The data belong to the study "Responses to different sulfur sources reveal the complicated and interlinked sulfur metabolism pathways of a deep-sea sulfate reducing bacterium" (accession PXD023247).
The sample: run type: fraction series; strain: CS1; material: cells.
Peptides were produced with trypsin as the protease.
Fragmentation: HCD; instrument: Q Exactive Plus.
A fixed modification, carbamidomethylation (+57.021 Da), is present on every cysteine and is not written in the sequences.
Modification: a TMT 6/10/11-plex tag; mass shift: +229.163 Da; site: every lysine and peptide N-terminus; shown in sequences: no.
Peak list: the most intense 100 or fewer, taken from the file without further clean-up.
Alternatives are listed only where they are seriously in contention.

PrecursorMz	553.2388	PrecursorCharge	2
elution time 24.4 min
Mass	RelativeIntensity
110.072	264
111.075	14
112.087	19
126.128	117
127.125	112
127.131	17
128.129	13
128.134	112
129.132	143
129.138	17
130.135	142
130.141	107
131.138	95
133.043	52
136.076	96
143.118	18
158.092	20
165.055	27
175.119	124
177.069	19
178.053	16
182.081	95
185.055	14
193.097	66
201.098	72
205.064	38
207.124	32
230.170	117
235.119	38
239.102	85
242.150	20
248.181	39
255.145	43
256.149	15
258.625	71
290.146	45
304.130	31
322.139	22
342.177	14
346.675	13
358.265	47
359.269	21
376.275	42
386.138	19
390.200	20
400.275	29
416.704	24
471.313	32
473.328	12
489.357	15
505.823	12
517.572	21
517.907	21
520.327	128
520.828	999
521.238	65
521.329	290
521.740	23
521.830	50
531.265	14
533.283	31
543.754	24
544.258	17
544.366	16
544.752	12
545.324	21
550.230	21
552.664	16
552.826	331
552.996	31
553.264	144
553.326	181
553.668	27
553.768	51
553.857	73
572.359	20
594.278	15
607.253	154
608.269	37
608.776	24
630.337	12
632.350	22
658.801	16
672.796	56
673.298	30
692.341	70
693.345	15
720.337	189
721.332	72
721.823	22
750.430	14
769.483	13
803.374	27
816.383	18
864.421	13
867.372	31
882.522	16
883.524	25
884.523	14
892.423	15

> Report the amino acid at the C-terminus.
Tyrosine, written Y.

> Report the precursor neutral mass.
1104.463 Da, i.e. (m/z − 1.00728) × 2.

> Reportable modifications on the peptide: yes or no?
Yes, this peptide carries oxidation on M5.

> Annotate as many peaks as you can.
  182.081 y1
  239.102 y2
  386.138 y3
  390.200 b1
  550.230 b2
  607.253 b3
  720.337 b4
  867.372 b5
  322.139 y3-CH4SO
  803.374 b5-CH4SO
  692.341 a4
  521.238 parent-CH4SO++
  133.043 imm(C(cam))
  136.076 imm(Y)
  230.170 intact tag
  126.128 reporter
  127.125 reporter
  127.131 reporter
  128.129 reporter
  128.134 reporter
  129.132 reporter
  129.138 reporter
  130.135 reporter
  130.141 reporter
  131.138 reporter
  521.740 parent-CH4SO++ 13C
  693.345 a4 13C

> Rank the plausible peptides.
CCGLM[+15.9949]GY
Certainty: 99%
Not ruled out: nothing close

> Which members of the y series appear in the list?
y1, y2 and y3.

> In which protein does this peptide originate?
Radical SAM protein (E8L03_05555, A0ABX6NEE4), residues 397 to 403; it is shared, with other genes numbering 1.

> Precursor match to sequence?
The m/z should be 553.2375 in theory, so the error is +2.3 ppm.

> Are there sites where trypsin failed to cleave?
Missed sites: 0.